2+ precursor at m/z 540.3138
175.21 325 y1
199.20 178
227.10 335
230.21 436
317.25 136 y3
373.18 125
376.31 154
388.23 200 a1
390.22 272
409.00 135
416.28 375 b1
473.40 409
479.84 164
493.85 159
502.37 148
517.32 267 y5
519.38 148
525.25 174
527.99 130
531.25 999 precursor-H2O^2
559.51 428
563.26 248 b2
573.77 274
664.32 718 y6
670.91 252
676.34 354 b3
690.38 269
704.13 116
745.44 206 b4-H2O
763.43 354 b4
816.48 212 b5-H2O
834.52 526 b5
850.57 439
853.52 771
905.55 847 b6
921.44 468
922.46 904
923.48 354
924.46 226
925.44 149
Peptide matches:
  [TMT6plex]-WFLSAAR 99%
Mods: a TMT 6/10/11-plex tag on the N-terminus
Elemental formula: C49[13C]4H79N12[15N]O11
Theoretical neutral mass: 1078.6127 Da
Mass error: +0.4 ppm
Source protein: tetrahydrofolate synthase (PAPYR_1465, A0ABQ8UTY6)
Protein's organism: Paratrimastix pyriformis
Observed mass: 1078.613 Da
Stretches of unproven order: none

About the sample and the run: The sample material stems from Paratrimastix pyriformis. Experimental condition: material: cells; tmt channels: differential centrifugation subcellular fractions (LOPIT). Protease: trypsin. Mass spectrometer: Orbitrap Fusion. Fragmentation method: CID. MS2 resolution: low (0.5 m/z tolerance).